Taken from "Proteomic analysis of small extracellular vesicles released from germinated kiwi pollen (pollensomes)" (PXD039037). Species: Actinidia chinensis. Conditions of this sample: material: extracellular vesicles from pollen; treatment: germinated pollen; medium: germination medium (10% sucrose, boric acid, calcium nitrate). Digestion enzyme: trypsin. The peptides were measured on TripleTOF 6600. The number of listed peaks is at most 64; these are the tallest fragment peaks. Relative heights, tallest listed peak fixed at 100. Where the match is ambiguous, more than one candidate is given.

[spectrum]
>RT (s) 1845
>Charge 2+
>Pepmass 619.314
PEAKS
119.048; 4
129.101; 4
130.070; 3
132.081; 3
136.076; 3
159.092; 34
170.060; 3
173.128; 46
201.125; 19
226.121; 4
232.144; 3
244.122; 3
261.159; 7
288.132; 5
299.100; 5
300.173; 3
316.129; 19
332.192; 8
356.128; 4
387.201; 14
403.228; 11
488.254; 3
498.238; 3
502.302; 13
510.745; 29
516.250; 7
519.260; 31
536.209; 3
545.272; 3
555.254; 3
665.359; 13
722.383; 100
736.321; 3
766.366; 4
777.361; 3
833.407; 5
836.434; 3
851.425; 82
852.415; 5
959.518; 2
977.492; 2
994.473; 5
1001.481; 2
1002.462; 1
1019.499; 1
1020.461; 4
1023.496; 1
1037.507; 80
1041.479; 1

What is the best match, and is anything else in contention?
{"SLWEGYVAANK": 0.99}

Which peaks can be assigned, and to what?
261.159	y2 +NK
332.192	y3 +A
403.228	y4 +A
502.302	y5 +V
665.359	y6 +Y
722.383	y7 +G
851.425	y8 +E
1037.507	y9 +W
519.260	y9++
201.125	b2 +SL
387.201	b3 +W
516.250	b4 +E
736.321	b6 +GY
977.492	b9 +VAA
129.101	y1-H2O
833.407	y8-H2O
1019.499	y9-H2O
1020.461	y9-NH3
510.745	y9-NH3++
498.238	b4-H2O
555.254	b5-H2O
173.128	a2
488.254	a4
288.132	internal-WE-CO
300.173	internal-LW
316.129	internal-WE
136.076	Imm-Y
159.092	Imm-W

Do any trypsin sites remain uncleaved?
Missed sites: 0.